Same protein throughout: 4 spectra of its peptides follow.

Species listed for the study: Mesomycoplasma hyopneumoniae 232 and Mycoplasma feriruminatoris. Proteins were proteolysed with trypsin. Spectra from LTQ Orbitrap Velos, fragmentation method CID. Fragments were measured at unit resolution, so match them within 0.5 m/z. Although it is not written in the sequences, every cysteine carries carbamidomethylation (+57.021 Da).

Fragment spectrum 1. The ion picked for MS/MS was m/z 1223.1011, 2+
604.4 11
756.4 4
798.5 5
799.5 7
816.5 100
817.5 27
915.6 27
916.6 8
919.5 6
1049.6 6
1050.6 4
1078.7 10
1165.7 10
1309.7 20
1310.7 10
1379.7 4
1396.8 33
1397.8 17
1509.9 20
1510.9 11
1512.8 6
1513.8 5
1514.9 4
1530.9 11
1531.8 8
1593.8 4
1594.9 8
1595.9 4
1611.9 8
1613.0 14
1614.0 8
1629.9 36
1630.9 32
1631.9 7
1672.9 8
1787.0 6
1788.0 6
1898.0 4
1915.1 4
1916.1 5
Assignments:
* 604.4 = y5
* 816.5 = y7 +PD
* 915.6 = y8 +V
* 1078.7 = y9 +Y
* 1165.7 = y10 +S
* 1309.7 = y12 +SG
* 1396.8 = y13 +S
* 1509.9 = y14 +L
* 1672.9 = y15 +Y
* 1787.0 = y16 +N
* 1915.1 = y17 +Q
* 1049.6 = b9
* 1530.9 = b14
* 1629.9 = b15 +V
* 798.5 = y7-18
* 799.5 = y7-17
* 1379.7 = y13-17
* 1898.0 = y17-17
* 756.4 = b7-17
* 919.5 = b8-17
* 1512.8 = b14-18
* 1611.9 = b15-18
* 1613.0 = b15-17
* 817.5 = y7 13C
* 916.6 = y8 13C
* 1050.6 = b9 13C
* 1310.7 = y12 13C
* 1397.8 = y13 13C
* 1510.9 = y14 13C
* 1531.8 = b14 13C
* 1614.0 = b15-17 13C
* 1630.9 = b15 13C
* 1788.0 = y16 13C
* 1916.1 = y17 13C
Proposed peptides: {"FAAQIQNYLSSGSYVPDEITNK": "secure, 99%"}

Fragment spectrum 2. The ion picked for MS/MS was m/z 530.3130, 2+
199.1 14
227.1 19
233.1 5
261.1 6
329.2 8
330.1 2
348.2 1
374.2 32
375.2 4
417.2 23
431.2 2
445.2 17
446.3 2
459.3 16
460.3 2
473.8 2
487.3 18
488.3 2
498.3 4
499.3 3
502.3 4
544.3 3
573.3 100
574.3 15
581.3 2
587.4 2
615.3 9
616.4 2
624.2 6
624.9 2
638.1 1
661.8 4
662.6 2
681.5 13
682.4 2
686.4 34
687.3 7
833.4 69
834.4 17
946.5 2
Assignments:
* 348.2 = y4
* 445.2 = y5 +P
* 573.3 = y7 +GA
* 686.4 = y8 +I
* 833.4 = y9 +F
* 417.2 = y9^2+
* 946.5 = y10 +L
* 473.8 = y10^2+
* 227.1 = b2 +IL
* 374.2 = b3 +F
* 487.3 = b4 +I
* 544.3 = b5 +G
* 615.3 = b6 +A
* 498.3 = y6-18
* 199.1 = a2
* 459.3 = a4
* 375.2 = b3 13C
* 446.3 = y5 13C
* 488.3 = b4 13C
* 574.3 = y7 13C
* 616.4 = b6 13C
* 687.3 = y8 13C
* 834.4 = y9 13C
Proposed peptides: {"ILFIGAPGSGK": "secure, 99%"}

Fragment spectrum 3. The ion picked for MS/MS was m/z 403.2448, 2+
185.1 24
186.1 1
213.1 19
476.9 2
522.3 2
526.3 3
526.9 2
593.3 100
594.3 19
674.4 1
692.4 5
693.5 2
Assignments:
* 522.3 = y4
* 593.3 = y5 +A
* 692.4 = y6 +V
* 213.1 = b2 +LV
* 674.4 = y6-18
* 185.1 = a2
* 594.3 = y5 13C
* 693.5 = y6 13C
Proposed peptides: {"LVADFIK": "secure, 99%"}

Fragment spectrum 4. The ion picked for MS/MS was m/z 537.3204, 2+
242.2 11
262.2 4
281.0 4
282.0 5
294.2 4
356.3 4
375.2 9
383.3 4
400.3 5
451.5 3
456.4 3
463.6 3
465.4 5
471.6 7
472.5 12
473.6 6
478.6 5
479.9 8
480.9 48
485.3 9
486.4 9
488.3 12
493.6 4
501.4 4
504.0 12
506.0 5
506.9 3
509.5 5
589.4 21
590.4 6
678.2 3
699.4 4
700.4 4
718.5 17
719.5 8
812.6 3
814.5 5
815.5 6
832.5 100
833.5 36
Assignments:
* 262.2 = y2 +SR
* 375.2 = y3 +I
* 488.3 = y4 +I
* 589.4 = y5 +T
* 718.5 = y6 +E
* 832.5 = y7 +N
* 480.9 = y8^2+ +K
* 242.2 = b2 +IK
* 356.3 = b3 +N
* 485.3 = b4 +E
* 699.4 = b6 +TI
* 812.6 = b7 +I
* 814.5 = y7-18
* 815.5 = y7-17
* 590.4 = y5 13C
* 719.5 = y6 13C
* 833.5 = y7 13C
Proposed peptides: {"IKNETIISR": "secure, 99%"}

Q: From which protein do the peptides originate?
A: Adenylate kinase (adk, Q601J4, Mesomycoplasma hyopneumoniae).

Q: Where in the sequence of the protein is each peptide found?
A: ILFIGAPGSGK (7-17), FAAQIQNYLSSGSYVPDEITNK (49-70), LVADFIK (71-77), IKNETIISR (115-123).

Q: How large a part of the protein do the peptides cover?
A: 49 out of 212 residues (23%).